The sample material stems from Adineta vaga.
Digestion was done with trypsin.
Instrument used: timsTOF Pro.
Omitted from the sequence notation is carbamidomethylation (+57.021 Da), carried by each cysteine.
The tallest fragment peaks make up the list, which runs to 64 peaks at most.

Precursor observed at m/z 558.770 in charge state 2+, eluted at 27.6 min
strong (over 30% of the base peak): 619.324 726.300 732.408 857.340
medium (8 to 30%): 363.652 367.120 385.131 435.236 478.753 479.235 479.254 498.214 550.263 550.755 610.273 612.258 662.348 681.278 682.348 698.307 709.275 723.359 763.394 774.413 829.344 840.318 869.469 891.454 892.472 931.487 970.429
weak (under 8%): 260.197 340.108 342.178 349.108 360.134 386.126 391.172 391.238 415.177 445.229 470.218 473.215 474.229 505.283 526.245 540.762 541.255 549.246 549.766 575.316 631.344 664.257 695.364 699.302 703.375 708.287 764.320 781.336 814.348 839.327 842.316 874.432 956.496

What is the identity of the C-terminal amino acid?
Lysine (K)

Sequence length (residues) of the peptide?
9 residues.

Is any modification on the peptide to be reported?
The answer is no.

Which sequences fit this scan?
CSHINNMIK
Match probability: 99%
Not ruled out: n/a

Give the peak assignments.
- 260.197: y2
- 391.238: y3
- 505.283: y4
- 619.324: y5
- 732.408: y6
- 869.469: y7
- 435.236: y7^2
- 956.496: y8
- 478.753: y8^2
- 385.131: b3
- 498.214: b4
- 612.258: b5
- 726.300: b6
- 363.652: b6^2
- 857.340: b7
- 970.429: b8
- 367.120: b3-H2O
- 708.287: b6-H2O
- 709.275: b6-NH3
- 839.327: b7-H2O
- 840.318: b7-NH3
- 470.218: a4
- 698.307: a6
- 829.344: a7
- 549.766: p-H2O^2
- 342.178: internal-INN
- 360.134: internal-NNM
- 473.215: internal-INNM
- 479.235: internal-HINN

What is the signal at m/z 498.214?
Peak m/z 498.214 -> b4: the first 4 residues (CSHI), charge 1+.

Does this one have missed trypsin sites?
Missed cleavages: none.